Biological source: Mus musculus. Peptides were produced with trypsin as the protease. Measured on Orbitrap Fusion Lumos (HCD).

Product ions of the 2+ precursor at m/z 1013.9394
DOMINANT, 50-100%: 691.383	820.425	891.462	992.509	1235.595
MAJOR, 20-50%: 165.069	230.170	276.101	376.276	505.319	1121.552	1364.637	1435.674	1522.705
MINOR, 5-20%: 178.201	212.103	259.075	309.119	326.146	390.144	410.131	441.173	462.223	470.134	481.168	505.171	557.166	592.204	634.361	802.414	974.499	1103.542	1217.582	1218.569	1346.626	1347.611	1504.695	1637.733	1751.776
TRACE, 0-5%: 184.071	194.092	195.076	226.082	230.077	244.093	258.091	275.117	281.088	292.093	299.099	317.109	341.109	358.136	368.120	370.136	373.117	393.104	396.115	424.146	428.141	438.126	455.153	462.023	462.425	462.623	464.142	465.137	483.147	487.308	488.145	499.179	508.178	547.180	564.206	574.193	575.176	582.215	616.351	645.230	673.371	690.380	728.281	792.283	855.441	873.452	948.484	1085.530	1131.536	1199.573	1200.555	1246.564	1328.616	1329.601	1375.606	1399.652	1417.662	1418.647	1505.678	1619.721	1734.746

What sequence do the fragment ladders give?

The uncharged mass of the precursor at m/z 1013.9394 (2+) is 2025.864 Da.

Stepping through the y ions from the C-terminus, beginning from water plus a proton (19.018):
y1 376.276: +357.258 = K(+229.16)
y2 505.319: +129.043 = E
y3 634.361: +129.042 = E
y4 691.383: +57.022 = G
y5 820.425: +129.042 = E
y6 891.462: +71.037 = A
y7 992.509: +101.047 = T
y8 1121.552: +129.043 = E
y9 1235.595: +114.043 = N
y10 1364.637: +129.042 = E
y11 1435.674: +71.037 = A
y12 1522.705: +87.031 = S
y13 1637.733: +115.028 = D
y14 1751.776: +114.043 = N
From the last y ion up to MH+: 275.10 = possibly M(+15.99) + Q (order not shown)

Reading from the N-terminal end, the b series starts at a proton (1.007):
b2 276.101: +275.094 = possibly M(+15.99) + Q (order not shown)
b3 390.144: +114.043 = N
b4 505.171: +115.027 = D
b5 592.204: +87.033 = S
b7 792.283: +200.079 = possibly A + E (order not shown)

These singly charged ions give only part of the sequence: [gap 275.094]NDSAENETAEGEEK[TMT6plex].

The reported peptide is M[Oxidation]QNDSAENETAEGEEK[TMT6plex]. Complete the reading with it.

M[Oxidation]Q weighs 275.094, for the gap of 275.094.
The whole peptide comes to 2025.864 Da, against 2025.864 measured.

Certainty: high, 99%
Peaks accounted for:
691.38: y4
992.51: y7
891.46: y6
820.43: y5
1235.60: y9
1121.55: y8
376.28: y1
505.32: y2
1364.64: y10
1435.67: y11
230.17: whole tag
1522.71: y12
276.10: b2
1103.54: y8-H2O
802.41: y5-H2O
1346.63: y10-H2O
634.36: y3
259.08: b2-NH3
1637.73: y13
505.17: b4
1218.57: y9-NH3
390.14: b3
974.50: y7-H2O
212.10: b2-CH4SO
1751.78: y14
1217.58: y9-H2O
1347.61: y10-NH3
1504.70: y12-H2O
592.20: b5
441.17: b4-CH4SO
326.15: b3-CH4SO
574.19: b5-H2O
487.31: y2-H2O
1417.66: y11-H2O
258.09: b2-H2O
488.15: b4-NH3
226.08: EN-H2O internal
230.08: ND internal
1418.65: y11-NH3
673.37: y4-H2O
299.10: NDS-H2O internal
1619.72: y13-H2O
873.45: y6-H2O
244.09: EN internal
616.35: y3-H2O
564.21: a5
373.12: b3-NH3
317.11: NDS internal
1734.75: y14-NH3
645.23: b6-H2O
575.18: b5-NH3
358.14: QND internal
1505.68: y12-NH3
792.28: b7
728.28: b7-CH4SO